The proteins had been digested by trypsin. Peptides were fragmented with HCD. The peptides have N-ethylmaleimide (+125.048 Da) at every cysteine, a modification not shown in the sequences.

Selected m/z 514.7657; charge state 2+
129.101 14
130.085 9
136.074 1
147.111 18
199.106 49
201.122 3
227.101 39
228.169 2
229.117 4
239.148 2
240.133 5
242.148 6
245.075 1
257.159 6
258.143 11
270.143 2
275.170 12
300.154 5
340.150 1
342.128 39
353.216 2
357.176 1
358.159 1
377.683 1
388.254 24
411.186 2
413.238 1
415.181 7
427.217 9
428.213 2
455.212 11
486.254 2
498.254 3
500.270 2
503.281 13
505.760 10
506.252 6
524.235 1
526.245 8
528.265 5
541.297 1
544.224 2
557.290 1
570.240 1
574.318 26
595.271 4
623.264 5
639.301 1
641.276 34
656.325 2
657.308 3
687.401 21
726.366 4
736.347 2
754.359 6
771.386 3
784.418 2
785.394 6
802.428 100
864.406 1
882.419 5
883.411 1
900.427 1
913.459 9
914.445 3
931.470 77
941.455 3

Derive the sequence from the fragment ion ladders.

With m/z 514.7657 and charge 2+, the precursor has a neutral mass of 1027.517 Da.

y ions: C-terminus first, starting mass water plus a proton (19.018):
y1 147.111: +128.093 = K
y2 275.170: +128.059 = Q
y3 388.254: +113.084 = L/I
y4 503.281: +115.027 = D
y5 574.318: +71.037 = A
y6 687.401: +113.083 = L/I
y7 802.428: +115.027 = D
y8 931.470: +129.042 = E
Delta (MH+ - last y): 97.05 = P

For the b series, read from the N-terminus and start from a proton (1.007):
b2 227.101: +226.094 = perhaps E + P (order unknown)
b3 342.128: +115.027 = D
b4 455.212: +113.084 = L/I
b5 526.245: +71.033 = A
b6 641.276: +115.031 = D
b7 754.359: +113.083 = L/I
b8 882.419: +128.060 = Q
Last b ion to whole peptide (MH+, less water): 128.09 = K

The spectrum matches PEDLADLQK, whose calculated mass is 1027.519 Da. The masses do not tell L from I, so that choice is not read from the ladders.

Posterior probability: 0.99
Marked peaks: 129.101 y1-H2O, 130.085 y1-NH3, 147.111 y1, 199.106 a2, 201.122 internal DL-CO, 227.101 b2, 229.117 internal DL, 242.148 internal LQ, 245.075 internal ED, 257.159 y2-H2O, 258.143 y2-NH3, 275.170 y2, 300.154 internal DLA, 340.150 internal EDL-H2O, 342.128 b3, 357.176 internal DLQ, 358.159 internal EDL, 388.254 y3, 413.238 internal LADL, 415.181 internal DLAD, 427.217 a4, 428.213 internal ADLQ, 455.212 b4, 486.254 y4-NH3, 498.254 a5, 503.281 y4, 505.760 parent-H2O 2+, 506.252 parent-NH3 2+, 526.245 b5, 557.290 y5-NH3, 574.318 y5, 623.264 b6-H2O, 641.276 b6, 687.401 y6, 726.366 a7, 736.347 b7-H2O, 754.359 b7, 784.418 y7-H2O, 802.428 y7, 864.406 b8-H2O, 882.419 b8, 913.459 y8-H2O, 914.445 y8-NH3, 931.470 y8